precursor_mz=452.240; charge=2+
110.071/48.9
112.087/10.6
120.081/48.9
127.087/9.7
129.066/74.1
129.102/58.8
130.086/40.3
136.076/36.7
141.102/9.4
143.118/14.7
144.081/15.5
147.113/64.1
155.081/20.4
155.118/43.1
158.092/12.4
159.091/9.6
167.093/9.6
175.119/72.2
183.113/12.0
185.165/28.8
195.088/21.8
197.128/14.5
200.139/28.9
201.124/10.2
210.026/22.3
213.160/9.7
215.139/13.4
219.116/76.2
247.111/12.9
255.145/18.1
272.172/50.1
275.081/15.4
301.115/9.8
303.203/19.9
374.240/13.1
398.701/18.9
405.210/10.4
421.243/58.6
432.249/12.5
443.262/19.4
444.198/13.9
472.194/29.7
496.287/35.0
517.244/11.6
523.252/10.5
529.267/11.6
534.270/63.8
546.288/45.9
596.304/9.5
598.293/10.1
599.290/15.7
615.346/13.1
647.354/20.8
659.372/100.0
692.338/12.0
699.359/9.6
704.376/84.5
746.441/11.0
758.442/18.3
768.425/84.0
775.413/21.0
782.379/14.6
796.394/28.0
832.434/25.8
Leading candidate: AGAGLC[+57.0215]NLK - confident
PTMs: carbamidomethylation on C6
Molecular formula: C37H66N12O12S
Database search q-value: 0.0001
From protein: L-aspartate oxidase (nadB, A0A857DDT2)
Protein's organism: Dehalobacter restrictus
Observed mass: 902.465 Da
Order not shown by the fragments: N7-L8
Assigned peaks: 147.113 y1 | 374.240 y3 | 534.270 y4 | 647.354 y5 | 704.376 y6 | 775.413 y7 | 832.434 y8 | 129.066 b2 | 129.102 y1-H2O | 130.086 y1-NH3 | 517.244 y4-NH3

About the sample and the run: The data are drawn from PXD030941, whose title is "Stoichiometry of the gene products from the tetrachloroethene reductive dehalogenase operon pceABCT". The sample material stems from Dehalobacter restrictus. The enzyme used for digestion was trypsin. Acquisition details: instrument Orbitrap Exploris 480, fragmentation HCD.